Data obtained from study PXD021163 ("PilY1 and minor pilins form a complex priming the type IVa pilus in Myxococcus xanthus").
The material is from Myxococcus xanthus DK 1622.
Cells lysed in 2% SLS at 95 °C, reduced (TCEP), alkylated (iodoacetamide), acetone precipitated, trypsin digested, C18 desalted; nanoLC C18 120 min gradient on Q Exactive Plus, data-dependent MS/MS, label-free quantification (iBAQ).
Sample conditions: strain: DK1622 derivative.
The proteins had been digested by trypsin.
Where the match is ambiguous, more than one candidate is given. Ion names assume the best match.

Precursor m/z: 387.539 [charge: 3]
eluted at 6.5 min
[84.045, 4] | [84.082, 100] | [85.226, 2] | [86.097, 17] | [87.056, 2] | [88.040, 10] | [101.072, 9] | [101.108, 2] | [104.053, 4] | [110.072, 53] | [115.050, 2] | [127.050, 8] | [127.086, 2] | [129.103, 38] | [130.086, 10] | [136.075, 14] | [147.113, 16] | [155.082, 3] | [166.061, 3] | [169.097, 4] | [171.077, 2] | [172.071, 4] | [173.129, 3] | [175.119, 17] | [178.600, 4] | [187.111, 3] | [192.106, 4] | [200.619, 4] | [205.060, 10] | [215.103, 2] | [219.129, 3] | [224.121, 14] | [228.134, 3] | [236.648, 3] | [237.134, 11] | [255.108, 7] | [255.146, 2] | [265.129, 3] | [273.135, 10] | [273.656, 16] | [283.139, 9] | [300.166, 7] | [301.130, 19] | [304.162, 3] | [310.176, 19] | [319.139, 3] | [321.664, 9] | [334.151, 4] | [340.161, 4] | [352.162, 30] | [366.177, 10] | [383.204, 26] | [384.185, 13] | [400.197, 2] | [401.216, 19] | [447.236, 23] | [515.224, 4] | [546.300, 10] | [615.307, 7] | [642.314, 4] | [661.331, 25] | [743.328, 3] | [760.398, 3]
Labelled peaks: 147.113 = y_1+ +K, 310.176 = y_2+ +Y, 447.236 = y_3+ +H, 224.121 = y_3++, 546.300 = y_4+ +V, 273.656 = y_4++, 661.331 = y_5+ +D, 760.398 = y_6+ +V, 300.166 = b_3+ +KGN, 401.216 = b_4+ +T, 615.307 = b_6+ +VD, 129.103 = y_1-H2O+, 130.086 = y_1-NH3+, 169.097 = b_2-NH3+, 283.139 = b_3-NH3+, 383.204 = b_4-H2O+, 384.185 = b_4-NH3+, 192.106 = b_4-H2O++, 101.108 = a_1+, 172.071 = internal GN, 215.103 = internal VD, 237.134 = internal VH, 273.135 = internal HY-CO, 301.130 = internal HY, 352.162 = internal DVH, 400.197 = internal VHY, 515.224 = internal DVHY, 84.082 = immonium K-NH3, 87.056 = immonium N, 88.040 = immonium D, 110.072 = immonium H, 136.075 = immonium Y
Best candidate: KGNTVDVHYK
ID confidence: 0.99
Mods: none
Chemical formula: C51H81N15O16
Monoisotopic mass: 1159.5986 Da
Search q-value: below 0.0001
Source protein: Cyclase/dehydrase (MXAN_4454, Q1D3Z8)
Protein positions: 43-52
Precursor neutral mass: 1159.595 Da
Order taken from the database: K1-N3